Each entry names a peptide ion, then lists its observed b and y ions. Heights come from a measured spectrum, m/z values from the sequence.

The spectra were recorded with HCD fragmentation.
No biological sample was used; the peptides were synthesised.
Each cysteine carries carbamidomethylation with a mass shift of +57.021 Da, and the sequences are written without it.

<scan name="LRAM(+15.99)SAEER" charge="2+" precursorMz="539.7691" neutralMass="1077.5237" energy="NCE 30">
<peaks>
<Peak mz="175.119" intensity="614" ann="y1"/>
<Peak mz="270.192" intensity="81" ann="b2"/>
<Peak mz="304.162" intensity="1000" ann="y2"/>
<Peak mz="591.273" intensity="80" ann="y5"/>
<Peak mz="775.377" intensity="563" ann="b7"/>
<Peak mz="809.346" intensity="221" ann="y7"/>
<Peak mz="904.419" intensity="242" ann="b8"/>
</peaks>
</scan>

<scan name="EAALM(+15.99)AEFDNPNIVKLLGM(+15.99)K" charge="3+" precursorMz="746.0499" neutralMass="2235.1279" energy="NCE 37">
<peaks>
<Peak mz="147.113" intensity="213" ann="y1"/>
<Peak mz="201.087" intensity="1000" ann="b2"/>
<Peak mz="272.124" intensity="824" ann="b3"/>
<Peak mz="294.148" intensity="157" ann="y2"/>
<Peak mz="351.170" intensity="569" ann="y3"/>
<Peak mz="385.208" intensity="79" ann="b4"/>
<Peak mz="464.254" intensity="342" ann="y4"/>
<Peak mz="516.318" intensity="27" ann="y9^2"/>
<Peak mz="532.244" intensity="69" ann="b5"/>
<Peak mz="564.844" intensity="265" ann="y10^2"/>
<Peak mz="577.338" intensity="315" ann="y5"/>
<Peak mz="603.281" intensity="32" ann="b6"/>
<Peak mz="621.866" intensity="71" ann="y11^2"/>
<Peak mz="679.379" intensity="38" ann="y12^2"/>
<Peak mz="705.433" intensity="300" ann="y6"/>
<Peak mz="752.913" intensity="84" ann="y13^2"/>
<Peak mz="804.501" intensity="283" ann="y7"/>
<Peak mz="817.435" intensity="54" ann="y14^2"/>
<Peak mz="852.953" intensity="35" ann="y15^2"/>
<Peak mz="917.585" intensity="83" ann="y8"/>
<Peak mz="926.471" intensity="26" ann="y16^2"/>
<Peak mz="1031.628" intensity="68" ann="y9"/>
<Peak mz="1128.681" intensity="206" ann="y10"/>
<Peak mz="1242.724" intensity="50" ann="y11"/>
<Peak mz="1357.751" intensity="30" ann="y12"/>
<Peak mz="1504.819" intensity="30" ann="y13"/>
</peaks>
</scan>

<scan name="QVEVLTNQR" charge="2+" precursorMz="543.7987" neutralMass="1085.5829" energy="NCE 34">
<peaks>
<Peak mz="175.119" intensity="86" ann="y1"/>
<Peak mz="228.134" intensity="109" ann="b2"/>
<Peak mz="303.178" intensity="52" ann="y2"/>
<Peak mz="316.180" intensity="20" ann="y5^2"/>
<Peak mz="357.177" intensity="71" ann="b3"/>
<Peak mz="417.220" intensity="147" ann="y3"/>
<Peak mz="456.245" intensity="18" ann="b4"/>
<Peak mz="518.268" intensity="633" ann="y4"/>
<Peak mz="631.352" intensity="879" ann="y5"/>
<Peak mz="730.421" intensity="454" ann="y6"/>
<Peak mz="859.463" intensity="1000" ann="y7"/>
<Peak mz="958.532" intensity="79" ann="y8"/>
</peaks>
</scan>

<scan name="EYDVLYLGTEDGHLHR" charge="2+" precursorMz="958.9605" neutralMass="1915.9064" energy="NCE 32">
<peaks>
<Peak mz="175.119" intensity="313" ann="y1"/>
<Peak mz="408.140" intensity="362" ann="b3"/>
<Peak mz="507.209" intensity="295" ann="b4"/>
<Peak mz="619.342" intensity="369" ann="y5"/>
<Peak mz="620.293" intensity="190" ann="b5"/>
<Peak mz="783.356" intensity="235" ann="b6"/>
<Peak mz="964.460" intensity="167" ann="y8"/>
<Peak mz="1021.481" intensity="1000" ann="y9"/>
<Peak mz="1134.565" intensity="487" ann="y10"/>
<Peak mz="1297.628" intensity="517" ann="y11"/>
</peaks>
</scan>

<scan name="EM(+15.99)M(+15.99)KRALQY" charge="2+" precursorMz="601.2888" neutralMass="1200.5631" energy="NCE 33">
<peaks>
<Peak mz="182.081" intensity="928" ann="y1"/>
<Peak mz="277.085" intensity="451" ann="b2"/>
<Peak mz="310.140" intensity="597" ann="y2"/>
<Peak mz="389.732" intensity="75" ann="y6^2"/>
<Peak mz="463.250" intensity="192" ann="y7^2"/>
<Peak mz="510.752" intensity="450" ann="b8^2"/>
<Peak mz="536.768" intensity="336" ann="y8^2"/>
<Peak mz="650.362" intensity="1000" ann="y5"/>
<Peak mz="708.317" intensity="113" ann="b5"/>
<Peak mz="778.457" intensity="845" ann="y6"/>
<Peak mz="892.438" intensity="454" ann="b7"/>
<Peak mz="925.492" intensity="592" ann="y7"/>
<Peak mz="1020.497" intensity="85" ann="b8"/>
</peaks>
</scan>

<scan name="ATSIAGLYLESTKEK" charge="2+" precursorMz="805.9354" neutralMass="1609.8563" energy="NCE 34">
<peaks>
<Peak mz="147.113" intensity="48" ann="y1"/>
<Peak mz="173.092" intensity="120" ann="b2"/>
<Peak mz="260.124" intensity="119" ann="b3"/>
<Peak mz="276.155" intensity="68" ann="y2"/>
<Peak mz="373.208" intensity="131" ann="b4"/>
<Peak mz="404.250" intensity="132" ann="y3"/>
<Peak mz="444.245" intensity="53" ann="b5"/>
<Peak mz="501.267" intensity="45" ann="b6"/>
<Peak mz="505.298" intensity="156" ann="y4"/>
<Peak mz="584.316" intensity="54" ann="y10^2"/>
<Peak mz="592.330" intensity="359" ann="y5"/>
<Peak mz="619.835" intensity="144" ann="y11^2"/>
<Peak mz="676.377" intensity="47" ann="y12^2"/>
<Peak mz="719.893" intensity="48" ann="y13^2"/>
<Peak mz="721.373" intensity="308" ann="y6"/>
<Peak mz="834.457" intensity="394" ann="y7"/>
<Peak mz="997.520" intensity="708" ann="y8"/>
<Peak mz="1110.604" intensity="220" ann="y9"/>
<Peak mz="1167.626" intensity="1000" ann="y10"/>
<Peak mz="1238.663" intensity="923" ann="y11"/>
<Peak mz="1351.747" intensity="87" ann="y12"/>
<Peak mz="1438.779" intensity="91" ann="y13"/>
</peaks>
</scan>

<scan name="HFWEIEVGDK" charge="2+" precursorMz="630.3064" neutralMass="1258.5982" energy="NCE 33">
<peaks>
<Peak mz="147.113" intensity="197" ann="y1"/>
<Peak mz="262.140" intensity="152" ann="y2"/>
<Peak mz="285.135" intensity="1000" ann="b2"/>
<Peak mz="319.161" intensity="371" ann="y3"/>
<Peak mz="418.230" intensity="458" ann="y4"/>
<Peak mz="421.695" intensity="5" ann="b6^2"/>
<Peak mz="471.214" intensity="97" ann="b3"/>
<Peak mz="547.272" intensity="226" ann="y5"/>
<Peak mz="600.257" intensity="209" ann="b4"/>
<Peak mz="660.356" intensity="242" ann="y6"/>
<Peak mz="713.341" intensity="134" ann="b5"/>
<Peak mz="789.399" intensity="216" ann="y7"/>
<Peak mz="842.383" intensity="221" ann="b6"/>
<Peak mz="941.452" intensity="49" ann="b7"/>
<Peak mz="975.478" intensity="782" ann="y8"/>
<Peak mz="998.473" intensity="17" ann="b8"/>
<Peak mz="1113.500" intensity="38" ann="b9"/>
<Peak mz="1122.547" intensity="417" ann="y9"/>
</peaks>
</scan>

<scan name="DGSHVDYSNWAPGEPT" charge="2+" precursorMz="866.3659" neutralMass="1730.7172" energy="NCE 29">
<peaks>
<Peak mz="120.066" intensity="26" ann="y1"/>
<Peak mz="217.118" intensity="1000" ann="y2"/>
<Peak mz="346.161" intensity="18" ann="y3"/>
<Peak mz="397.147" intensity="79" ann="b4"/>
<Peak mz="403.182" intensity="7" ann="y4"/>
<Peak mz="488.194" intensity="2" ann="b9^2"/>
<Peak mz="496.215" intensity="126" ann="b5"/>
<Peak mz="500.235" intensity="641" ann="y5"/>
<Peak mz="571.272" intensity="65" ann="y6"/>
<Peak mz="581.233" intensity="17" ann="b10^2"/>
<Peak mz="611.242" intensity="93" ann="b6"/>
<Peak mz="616.752" intensity="6" ann="b11^2"/>
<Peak mz="665.278" intensity="3" ann="b12^2"/>
<Peak mz="758.310" intensity="2" ann="b14^2"/>
<Peak mz="774.305" intensity="98" ann="b7"/>
<Peak mz="861.337" intensity="50" ann="b8"/>
<Peak mz="975.380" intensity="110" ann="b9"/>
<Peak mz="1161.460" intensity="160" ann="b10"/>
<Peak mz="1232.497" intensity="346" ann="b11"/>
<Peak mz="1386.571" intensity="9" ann="b13"/>
<Peak mz="1515.614" intensity="78" ann="b14"/>
</peaks>
</scan>